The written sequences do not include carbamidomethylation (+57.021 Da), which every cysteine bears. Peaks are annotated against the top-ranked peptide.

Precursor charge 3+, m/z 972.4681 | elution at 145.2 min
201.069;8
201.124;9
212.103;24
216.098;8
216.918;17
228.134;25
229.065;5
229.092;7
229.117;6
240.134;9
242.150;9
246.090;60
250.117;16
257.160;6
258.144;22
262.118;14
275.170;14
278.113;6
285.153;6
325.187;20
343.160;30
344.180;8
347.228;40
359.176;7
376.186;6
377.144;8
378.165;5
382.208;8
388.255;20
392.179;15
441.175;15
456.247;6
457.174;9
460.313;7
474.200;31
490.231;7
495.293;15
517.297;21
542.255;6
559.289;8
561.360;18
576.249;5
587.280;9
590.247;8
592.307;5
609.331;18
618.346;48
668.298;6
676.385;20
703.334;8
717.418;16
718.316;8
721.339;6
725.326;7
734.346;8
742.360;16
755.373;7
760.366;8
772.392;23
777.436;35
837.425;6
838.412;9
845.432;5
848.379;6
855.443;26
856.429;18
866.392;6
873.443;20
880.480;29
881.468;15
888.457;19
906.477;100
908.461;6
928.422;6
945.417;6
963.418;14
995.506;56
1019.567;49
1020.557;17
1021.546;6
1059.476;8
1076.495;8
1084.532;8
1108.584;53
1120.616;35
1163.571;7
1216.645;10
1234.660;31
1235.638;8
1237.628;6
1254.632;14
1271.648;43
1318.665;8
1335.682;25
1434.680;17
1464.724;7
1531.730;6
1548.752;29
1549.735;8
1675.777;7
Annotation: [(347.228, "y(3)"), (460.313, "y(4)"), (561.360, "y(5)"), (676.385, "y(6)"), (777.436, "y(7)"), (906.477, "y(8)"), (1019.567, "y(9)"), (1120.616, "y(10)"), (1234.660, "y(11)"), (1335.682, "y(12)"), (1464.724, "y(13)"), (246.090, "b(2)"), (359.176, "b(3)"), (474.200, "b(4)"), (587.280, "b(5)"), (734.346, "b(6)"), (963.418, "b(8)"), (1076.495, "b(9)"), (888.457, "y(8)-H2O"), (1216.645, "y(11)-H2O"), (1318.665, "y(12)-NH3"), (1675.777, "y(15)-NH3"), (838.412, "y(15)-NH3^2+"), (229.065, "b(2)-NH3"), (457.174, "b(4)-NH3"), (945.417, "b(8)-H2O"), (1059.476, "b(9)-NH3"), (559.289, "a(5)"), (343.160, "int(NLD)"), (344.180, "int(TIE)"), (376.186, "int(DLF)"), (377.144, "int(FND)"), (456.247, "int(NLDL)"), (490.231, "int(DLFN)")]
Putative IDs:
#1 MNLDLFNDLFNNETNTIETDTLSIK [99%]
Modifications: none
Monoisotopic mass: 2914.3906 Da
Precursor error: -2.8 ppm
Matched intensity: 41%
Bonds covered: 18 of 24
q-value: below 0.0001
Species: Streptococcus mutans
Residues the ladder does not order: M1-N2, N7-D8, F10-N12, S23-K25
Likely co-fragmented peptide: LGSINSMGLPNLGINYYLDYVTELQK/3 at m/z 972.50, with b(3) 258.144, y(2) 275.170, y(3) 388.255, y(4) 517.297, y(5) 618.346, b(8) 760.366, b(9) 873.443, y(7) 880.480, y(8) 995.506, y(9) 1108.584, y(10) 1271.648, y(12) 1548.752

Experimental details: Sampled organism(s): Streptococcus mutans serotype C. Conditions of this sample: material: cytoplasmic membrane; medium: Terleckyj defined medium; genotype: srtA deletion. Proteins were cut into peptides with trypsin. Measured on Q Exactive HF.